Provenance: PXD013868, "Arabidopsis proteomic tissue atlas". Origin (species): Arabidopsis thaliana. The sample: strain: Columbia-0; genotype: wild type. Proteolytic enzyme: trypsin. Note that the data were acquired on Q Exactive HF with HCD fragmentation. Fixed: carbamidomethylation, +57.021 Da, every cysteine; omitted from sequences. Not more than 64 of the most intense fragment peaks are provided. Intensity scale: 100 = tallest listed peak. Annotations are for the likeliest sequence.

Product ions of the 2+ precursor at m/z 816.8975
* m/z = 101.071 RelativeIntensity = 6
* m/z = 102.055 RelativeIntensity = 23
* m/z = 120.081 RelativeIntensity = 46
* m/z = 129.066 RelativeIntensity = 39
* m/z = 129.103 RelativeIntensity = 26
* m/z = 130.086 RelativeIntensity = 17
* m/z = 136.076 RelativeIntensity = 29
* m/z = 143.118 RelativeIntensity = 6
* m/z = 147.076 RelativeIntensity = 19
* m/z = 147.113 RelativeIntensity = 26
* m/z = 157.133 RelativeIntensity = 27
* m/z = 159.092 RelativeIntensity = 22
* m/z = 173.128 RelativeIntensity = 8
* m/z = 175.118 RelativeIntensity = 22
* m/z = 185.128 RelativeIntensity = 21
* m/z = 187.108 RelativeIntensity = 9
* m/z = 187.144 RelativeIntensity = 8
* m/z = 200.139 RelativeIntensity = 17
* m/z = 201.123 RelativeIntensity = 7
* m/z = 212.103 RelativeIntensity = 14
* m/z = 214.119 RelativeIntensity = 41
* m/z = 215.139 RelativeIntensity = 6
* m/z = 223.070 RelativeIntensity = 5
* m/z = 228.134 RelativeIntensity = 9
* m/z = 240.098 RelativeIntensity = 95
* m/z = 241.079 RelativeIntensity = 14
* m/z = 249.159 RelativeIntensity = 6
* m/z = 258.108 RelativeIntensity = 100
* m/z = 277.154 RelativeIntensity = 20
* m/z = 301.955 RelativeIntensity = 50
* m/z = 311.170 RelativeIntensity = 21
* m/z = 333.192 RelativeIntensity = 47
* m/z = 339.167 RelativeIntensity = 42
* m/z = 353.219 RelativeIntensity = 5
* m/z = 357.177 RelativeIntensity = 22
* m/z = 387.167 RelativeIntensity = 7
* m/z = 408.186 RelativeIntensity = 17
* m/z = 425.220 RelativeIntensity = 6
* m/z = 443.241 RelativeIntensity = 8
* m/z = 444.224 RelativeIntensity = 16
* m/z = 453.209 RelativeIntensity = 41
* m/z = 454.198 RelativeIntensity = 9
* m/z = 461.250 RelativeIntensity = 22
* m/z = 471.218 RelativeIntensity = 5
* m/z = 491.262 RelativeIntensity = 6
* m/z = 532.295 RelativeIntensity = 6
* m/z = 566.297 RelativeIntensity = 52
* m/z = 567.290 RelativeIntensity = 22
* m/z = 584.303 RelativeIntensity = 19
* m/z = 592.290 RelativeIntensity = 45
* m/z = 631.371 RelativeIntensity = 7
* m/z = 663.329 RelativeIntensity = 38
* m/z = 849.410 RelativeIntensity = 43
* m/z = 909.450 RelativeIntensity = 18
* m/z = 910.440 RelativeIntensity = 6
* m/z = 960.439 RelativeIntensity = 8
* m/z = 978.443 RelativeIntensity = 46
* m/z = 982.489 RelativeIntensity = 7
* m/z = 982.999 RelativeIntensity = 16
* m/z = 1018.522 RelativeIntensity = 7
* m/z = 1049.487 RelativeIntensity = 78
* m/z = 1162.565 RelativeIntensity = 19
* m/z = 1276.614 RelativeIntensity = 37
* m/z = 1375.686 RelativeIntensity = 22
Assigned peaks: 101.071 immonium Q, 102.055 a1, 129.103 y1-H2O, 130.086 y1-NH3, 147.113 y1, 157.133 LA-CO internal, 159.092 immonium W, 185.128 LA internal, 200.139 QV-CO internal, 214.119 VN internal, 228.134 QV internal, 240.098 b2-H2O, 241.079 b2-NH3, 258.108 b2, 333.192 y2, 339.167 b3-H2O, 357.177 b3, 387.167 AEW internal, 443.241 y3-H2O, 444.224 y3-NH3, 453.209 b4-H2O, 454.198 b4-NH3, 461.250 y3, 471.218 b4, 566.297 b5-H2O, 584.303 b5, 592.290 y4, 663.329 y5, 849.410 y6, 960.439 y7-H2O, 978.443 y7, 1049.487 y8, 1162.565 y9, 1276.614 y10, 1375.686 y11
Putative peptide: EQVNLAEWAMQWK
ID confidence: 0.99
Elemental formula: C74H109N19O21S; Theoretical neutral mass: 1631.7766 Da; Error: +2.3 ppm; Explained intensity: 71%; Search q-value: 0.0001; Neutral mass: 1631.780 Da